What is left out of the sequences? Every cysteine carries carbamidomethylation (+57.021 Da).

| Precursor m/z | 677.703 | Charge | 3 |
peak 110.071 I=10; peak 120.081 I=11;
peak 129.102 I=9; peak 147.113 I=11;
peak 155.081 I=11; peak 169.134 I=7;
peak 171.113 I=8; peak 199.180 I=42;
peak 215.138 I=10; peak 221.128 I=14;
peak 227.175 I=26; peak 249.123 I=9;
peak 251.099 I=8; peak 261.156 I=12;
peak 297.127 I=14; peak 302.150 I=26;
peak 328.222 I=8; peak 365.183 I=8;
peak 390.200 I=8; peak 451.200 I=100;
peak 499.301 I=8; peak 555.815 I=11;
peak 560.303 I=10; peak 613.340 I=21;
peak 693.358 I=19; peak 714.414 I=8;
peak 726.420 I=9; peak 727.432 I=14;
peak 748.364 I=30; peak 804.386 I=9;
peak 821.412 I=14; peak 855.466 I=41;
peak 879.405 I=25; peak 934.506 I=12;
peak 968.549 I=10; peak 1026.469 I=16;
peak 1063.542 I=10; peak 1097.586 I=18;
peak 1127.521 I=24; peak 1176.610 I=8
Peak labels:
- y1, 147.113
- y3, 365.183
- y6, 693.358
- y7, 821.412
- y8, 934.506
- y9, 1063.542
- y10, 1176.610
- b4, 499.301
- b5, 613.340
- b6, 726.420
- b7, 855.466
- b8, 968.549
- b9, 1097.586
- y1-H2O, 129.102
- y7-NH3, 804.386
Rank 1: RTLQNLEIELQSQLSMK (firm)
Calculated mass: 2030.0830 Da; Neutral mass: 2030.087 Da

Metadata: Taxonomy: Bos taurus. Peptides were produced with trypsin as the protease. Which instrument and fragmentation? Q Exactive HF and HCD.